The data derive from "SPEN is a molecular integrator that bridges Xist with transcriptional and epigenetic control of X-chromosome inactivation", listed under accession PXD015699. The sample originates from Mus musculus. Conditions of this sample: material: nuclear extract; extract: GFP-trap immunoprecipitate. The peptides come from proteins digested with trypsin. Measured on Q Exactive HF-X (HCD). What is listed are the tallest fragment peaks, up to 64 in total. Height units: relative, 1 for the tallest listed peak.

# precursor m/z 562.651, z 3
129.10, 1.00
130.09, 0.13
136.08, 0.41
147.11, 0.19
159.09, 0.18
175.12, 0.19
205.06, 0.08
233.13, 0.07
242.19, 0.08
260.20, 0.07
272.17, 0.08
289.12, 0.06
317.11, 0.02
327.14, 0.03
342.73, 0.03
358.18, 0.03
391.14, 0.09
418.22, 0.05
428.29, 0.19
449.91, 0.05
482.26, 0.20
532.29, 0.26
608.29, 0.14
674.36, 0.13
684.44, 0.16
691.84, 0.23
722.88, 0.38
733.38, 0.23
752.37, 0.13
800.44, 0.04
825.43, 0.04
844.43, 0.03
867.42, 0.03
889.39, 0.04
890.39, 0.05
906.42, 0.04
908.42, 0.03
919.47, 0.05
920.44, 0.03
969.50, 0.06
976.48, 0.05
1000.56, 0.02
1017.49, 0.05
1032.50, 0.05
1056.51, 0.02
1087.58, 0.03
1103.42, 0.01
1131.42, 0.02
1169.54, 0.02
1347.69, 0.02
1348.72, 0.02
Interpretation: KLPPYSNMAGAKPAIK (prob. 0.99)
Molecular formula: C77H128N20O20S; Theoretical neutral mass: 1684.9334 Da; Matched intensity: 55%; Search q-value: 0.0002; Protein match: Death-inducer obliterator 1 (Dido1, Q8C9B9); Position in protein: 570-585; Measured neutral mass: 1684.931 Da; Stretches of unproven order: K1-L2, P4-S6, M8-A9, G10-K12, P13-A14
Interpreted peaks:
129.10, 1.00 "y1-H2O"
130.09, 0.13 "y1-NH3"
136.08, 0.41 "Y immonium"
147.11, 0.19 "y1"
159.09, 0.18 "n/a"
175.12, 0.19 "n/a"
205.06, 0.08 "n/a"
233.13, 0.07 "n/a"
242.19, 0.08 "b2"
260.20, 0.07 "y2"
272.17, 0.08 "n/a"
289.12, 0.06 "n/a"
317.11, 0.02 "n/a"
327.14, 0.03 "n/a"
342.73, 0.03 "y7++"
358.18, 0.03 "int. PPY"
391.14, 0.09 "n/a"
418.22, 0.05 "n/a"
428.29, 0.19 "y4"
449.91, 0.05 "y13+++"
482.26, 0.20 "y14+++"
532.29, 0.26 "n/a"
608.29, 0.14 "n/a"
674.36, 0.13 "y13++"
684.44, 0.16 "y7"
691.84, 0.23 "n/a"
722.88, 0.38 "y14++"
733.38, 0.23 "n/a"
752.37, 0.13 "n/a"
800.44, 0.04 "b7"
825.43, 0.04 "n/a"
844.43, 0.03 "n/a"
867.42, 0.03 "n/a"
889.39, 0.04 "n/a"
890.39, 0.05 "n/a"
906.42, 0.04 "n/a"
908.42, 0.03 "n/a"
919.47, 0.05 "n/a"
920.44, 0.03 "n/a"
969.50, 0.06 "n/a"
976.48, 0.05 "n/a"
1000.56, 0.02 "y10"
1017.49, 0.05 "n/a"
1032.50, 0.05 "n/a"
1056.51, 0.02 "n/a"
1087.58, 0.03 "n/a"
1103.42, 0.01 "n/a"
1131.42, 0.02 "n/a"
1169.54, 0.02 "n/a"
1347.69, 0.02 "n/a"
1348.72, 0.02 "n/a"